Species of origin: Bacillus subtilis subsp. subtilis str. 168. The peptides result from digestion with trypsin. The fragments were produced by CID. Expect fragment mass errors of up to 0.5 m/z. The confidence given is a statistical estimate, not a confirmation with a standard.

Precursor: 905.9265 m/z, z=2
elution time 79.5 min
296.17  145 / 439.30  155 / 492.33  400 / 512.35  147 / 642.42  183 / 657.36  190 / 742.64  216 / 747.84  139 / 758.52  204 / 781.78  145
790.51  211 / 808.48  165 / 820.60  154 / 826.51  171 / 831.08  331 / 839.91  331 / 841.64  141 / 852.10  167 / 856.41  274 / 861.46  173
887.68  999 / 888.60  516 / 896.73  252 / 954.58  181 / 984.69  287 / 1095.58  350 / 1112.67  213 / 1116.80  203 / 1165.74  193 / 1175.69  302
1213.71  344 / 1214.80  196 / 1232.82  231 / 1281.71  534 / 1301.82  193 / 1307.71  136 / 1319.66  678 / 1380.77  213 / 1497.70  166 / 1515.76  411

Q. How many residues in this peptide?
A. A total of 16 residues.

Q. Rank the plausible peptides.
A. ETTVVWDKDTGSPVYN
Match probability: 0.99

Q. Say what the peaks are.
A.
b12 1319.66
y11 1281.71
b14 1515.76
y4 492.33
y10 1095.58
b15 2+ 839.91
b10 1175.69
b11 1232.82
y12 1380.77
b14 2+ 758.52
b12-H2O 1301.82
b14-H2O 1497.70
b5-H2O 512.35
y2 296.17
y15 2+ 841.64

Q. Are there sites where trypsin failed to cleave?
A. It contains 1, located after K8.

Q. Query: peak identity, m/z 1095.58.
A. mz=1095.58; ion=y10; description=the last 10 residues (DKDTGSPVYN), charge 1+

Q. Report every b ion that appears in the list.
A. b10, b11, b12, b14 and b15.

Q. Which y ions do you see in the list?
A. y2, y4, y10, y11, y12 and y15.